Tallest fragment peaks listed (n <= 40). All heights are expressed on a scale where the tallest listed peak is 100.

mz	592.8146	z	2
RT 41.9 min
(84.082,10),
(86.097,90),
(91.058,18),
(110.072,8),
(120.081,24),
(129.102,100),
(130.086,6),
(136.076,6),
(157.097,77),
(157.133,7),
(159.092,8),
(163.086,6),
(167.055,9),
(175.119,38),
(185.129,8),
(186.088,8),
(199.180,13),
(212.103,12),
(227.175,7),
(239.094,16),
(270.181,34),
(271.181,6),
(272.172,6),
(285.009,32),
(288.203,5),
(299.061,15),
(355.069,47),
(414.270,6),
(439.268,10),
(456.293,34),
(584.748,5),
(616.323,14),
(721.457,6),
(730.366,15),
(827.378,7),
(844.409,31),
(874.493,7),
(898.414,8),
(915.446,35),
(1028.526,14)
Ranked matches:
1. [Carbamyl]-ILANNC[Carbamidomethyl]PALR, probability 99%
Mods: carbamylation on the N-terminus and carbamidomethylation on C6
Chemical formula: C49H85N17O15S
Bond coverage: 8 of 9
Measured neutral mass: 1183.615 Da
Fragment annotation:
(84.082,10) ?,
(86.097,90) imm. L/I,
(91.058,18) ?,
(110.072,8) ?,
(120.081,24) ?,
(129.102,100) a1,
(130.086,6) ?,
(136.076,6) ?,
(157.097,77) b1,
(157.133,7) internal LA-CO,
(159.092,8) ?,
(163.086,6) ?,
(167.055,9) ?,
(175.119,38) y1,
(185.129,8) internal LA,
(186.088,8) internal AN,
(199.180,13) ?,
(212.103,12) ?,
(227.175,7) ?,
(239.094,16) ?,
(270.181,34) b2,
(271.181,6) ?,
(272.172,6) ?,
(285.009,32) ?,
(288.203,5) y2,
(299.061,15) ?,
(355.069,47) ?,
(414.270,6) ?,
(439.268,10) y4-NH3,
(456.293,34) y4,
(584.748,5) ?,
(616.323,14) y5,
(721.457,6) ?,
(730.366,15) y6,
(827.378,7) y7-NH3,
(844.409,31) y7,
(874.493,7) ?,
(898.414,8) y8-NH3,
(915.446,35) y8,
(1028.526,14) y9

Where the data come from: Sample origin: Homo sapiens. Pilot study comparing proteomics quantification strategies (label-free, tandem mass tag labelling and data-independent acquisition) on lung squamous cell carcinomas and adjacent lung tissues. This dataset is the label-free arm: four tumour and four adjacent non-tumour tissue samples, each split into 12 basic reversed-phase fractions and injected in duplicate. For these spectra the fragmentation method was HCD.